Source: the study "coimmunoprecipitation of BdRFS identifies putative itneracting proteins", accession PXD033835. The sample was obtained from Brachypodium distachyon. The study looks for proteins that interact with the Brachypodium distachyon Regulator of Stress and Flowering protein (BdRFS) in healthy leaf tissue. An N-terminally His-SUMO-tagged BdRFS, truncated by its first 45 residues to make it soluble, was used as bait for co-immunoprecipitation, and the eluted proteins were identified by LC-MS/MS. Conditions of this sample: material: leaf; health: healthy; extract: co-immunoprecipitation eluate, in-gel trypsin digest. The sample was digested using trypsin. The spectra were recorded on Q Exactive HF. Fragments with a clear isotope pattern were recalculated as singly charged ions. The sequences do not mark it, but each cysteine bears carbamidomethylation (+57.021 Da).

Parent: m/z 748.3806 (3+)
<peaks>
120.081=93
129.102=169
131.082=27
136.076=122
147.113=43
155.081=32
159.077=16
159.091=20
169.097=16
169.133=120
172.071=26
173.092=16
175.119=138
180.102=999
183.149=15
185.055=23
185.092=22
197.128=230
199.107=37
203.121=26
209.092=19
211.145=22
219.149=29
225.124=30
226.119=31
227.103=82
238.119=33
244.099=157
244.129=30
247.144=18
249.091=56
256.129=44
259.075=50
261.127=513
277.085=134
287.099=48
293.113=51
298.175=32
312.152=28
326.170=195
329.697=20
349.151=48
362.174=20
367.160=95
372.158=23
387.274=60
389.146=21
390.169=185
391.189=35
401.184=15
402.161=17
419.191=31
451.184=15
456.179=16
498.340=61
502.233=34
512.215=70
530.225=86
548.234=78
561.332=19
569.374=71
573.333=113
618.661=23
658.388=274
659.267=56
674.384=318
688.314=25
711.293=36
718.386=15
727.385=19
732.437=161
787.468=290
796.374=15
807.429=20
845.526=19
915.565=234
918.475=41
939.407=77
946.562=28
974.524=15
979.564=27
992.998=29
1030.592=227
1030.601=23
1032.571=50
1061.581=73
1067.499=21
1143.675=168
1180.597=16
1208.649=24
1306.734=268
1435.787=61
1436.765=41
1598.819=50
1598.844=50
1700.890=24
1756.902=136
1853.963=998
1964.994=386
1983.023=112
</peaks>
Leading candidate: LM[Oxidation]EPGTYEYLDKITGELVR (very strong)
Modifications: oxidation on M2 | Elemental formula: C100H159N23O33S | Precursor mass error: +0.4 ppm | Matched intensity: 61% | Cleavages seen: 14 of 18 | Source protein: Glutamate-1-semialdehyde 2,1-aminomutase, chloroplastic (LOC100845106, I1I8X4) | Species: Brachypodium distachyon
Assigned peaks: 175.12 [y1 +R]; 387.27 [y3 +LV]; 573.33 [y5 +GE]; 674.38 [y6 +T]; 787.47 [y7 +I]; 915.57 [y8 +K]; 1030.59 [y9 +D]; 1143.68 [y10 +L]; 1306.73 [y11 +Y]; 1435.79 [y12 +E]; 718.39 [y12++]; 1598.84 [y13 +Y]; 1756.90 [y15 +GT]; 1853.96 [y16 +P]; 618.66 [y16+++]; 1983.02 [y17 +E]; 261.13 [b2 +LM[Oxidation]]; 390.17 [b3 +E]; 918.48 [y16-H2O++]; 1964.99 [y17-H2O]; 197.13 [b2-CH4SO]; 326.17 [b3-CH4SO]; 372.16 [b3-H2O]; 362.17 [a3]; 131.08 [int(GT-CO)]; 155.08 [int(PG)]; 159.08 [int(GT)]; 199.11 [int(EP-CO)]; 209.09 [int(EP-H2O)]; 227.10 [int(EP)]; 238.12 [int(PGT-H2O)]; 244.13 [int(DK)]; 249.09 [int(M[Oxidation]E-CO)]; 256.13 [int(PGT)]; 259.08 [int(M[Oxidation]E-H2O)]; 277.09 [int(M[Oxidation]E)]; 293.11 [int(YE)]; 419.19 [int(PGTY)]; 451.18 [int(GTYE)]; 456.18 [int(YEY)]; 548.23 [int(PGTYE)]; 136.08 [imm Y]